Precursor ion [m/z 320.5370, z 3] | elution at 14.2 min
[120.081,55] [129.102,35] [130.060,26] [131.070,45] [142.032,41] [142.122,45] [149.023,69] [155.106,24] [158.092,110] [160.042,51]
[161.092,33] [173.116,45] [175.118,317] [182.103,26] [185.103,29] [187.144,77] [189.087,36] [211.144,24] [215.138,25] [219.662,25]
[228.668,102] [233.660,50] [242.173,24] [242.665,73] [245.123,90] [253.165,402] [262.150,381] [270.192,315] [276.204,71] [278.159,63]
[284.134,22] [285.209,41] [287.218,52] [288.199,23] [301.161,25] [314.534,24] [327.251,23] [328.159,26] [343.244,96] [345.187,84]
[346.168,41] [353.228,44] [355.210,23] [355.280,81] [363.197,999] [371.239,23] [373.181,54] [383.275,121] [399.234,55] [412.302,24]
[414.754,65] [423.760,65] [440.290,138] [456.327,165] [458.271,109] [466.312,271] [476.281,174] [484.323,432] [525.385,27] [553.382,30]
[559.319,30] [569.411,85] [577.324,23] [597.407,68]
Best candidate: IRITLTSR
Confidence: 0.99
Elemental formula: C41H78N14O12
Precursor mass error: -3.3 ppm
Intensity explained: 77%
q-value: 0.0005
Taxon: Mus musculus
Peak assignments: 363.197 y3, 484.323 b4, 253.165 b2-NH3, 262.150 y2, 175.118 y1, 270.192 b2, 466.312 b4-H2O, 476.281 y4, 456.327 a4, 383.275 b3, 158.092 y1-NH3, 458.271 y4-H2O, 245.123 y2-NH3, 569.411 a5, 345.187 y3-H2O, 355.280 a3, 187.144 internal IT-CO, 242.665 b4^2, 597.407 b5, 423.760 y7^2, 414.754 y7-H2O^2, 233.660 b4-H2O^2, 353.228 internal RIT-H2O, 346.168 y3-NH3, 189.087 internal TS, 161.092 internal TS-CO, 559.319 y5-H2O, 182.103 y3^2, 215.138 internal IT, 314.534 precursor-H2O^3, 371.239 internal RIT, 577.324 y5

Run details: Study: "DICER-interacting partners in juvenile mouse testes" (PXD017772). The sample analysed here came from Mus musculus. The proteins were cleaved with trypsin. Acquired on Q Exactive HF-X with HCD.